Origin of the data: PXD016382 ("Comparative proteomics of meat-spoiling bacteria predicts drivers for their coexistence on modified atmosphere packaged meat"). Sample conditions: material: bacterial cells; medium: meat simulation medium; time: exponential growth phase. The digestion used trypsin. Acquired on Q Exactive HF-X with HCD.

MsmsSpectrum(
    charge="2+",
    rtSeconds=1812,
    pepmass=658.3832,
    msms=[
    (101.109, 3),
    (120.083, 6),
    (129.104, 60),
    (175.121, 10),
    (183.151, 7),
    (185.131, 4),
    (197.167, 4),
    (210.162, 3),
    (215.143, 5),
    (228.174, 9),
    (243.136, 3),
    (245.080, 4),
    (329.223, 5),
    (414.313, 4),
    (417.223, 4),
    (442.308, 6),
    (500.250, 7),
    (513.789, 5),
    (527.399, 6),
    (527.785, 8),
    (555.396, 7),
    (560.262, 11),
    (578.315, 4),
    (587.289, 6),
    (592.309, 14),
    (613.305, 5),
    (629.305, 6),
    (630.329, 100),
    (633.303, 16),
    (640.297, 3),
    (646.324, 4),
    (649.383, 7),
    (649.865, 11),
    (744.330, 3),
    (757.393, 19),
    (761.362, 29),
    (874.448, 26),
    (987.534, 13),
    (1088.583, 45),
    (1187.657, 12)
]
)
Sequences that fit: {"KVTLIQSENQR": 0.90}
Molecular formula: C55H98N18O19
Matched intensity: 43%
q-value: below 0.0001
Order not fixed by the main ion series: S7-E8, N9-Q10
Assignments: 101.109: a1, 175.121: y1, 210.162: b2-H2O, 215.143: internal TL, 228.174: b2, 329.223: b3, 414.313: a4, 417.223: y3, 442.308: b4, 527.399: a5, 555.396: b5, 633.303: y5, 649.865: parent-NH3 2+, 744.330: y6-NH3, 761.362: y6, 874.448: y7, 987.534: y8, 1088.583: y9, 1187.657: y10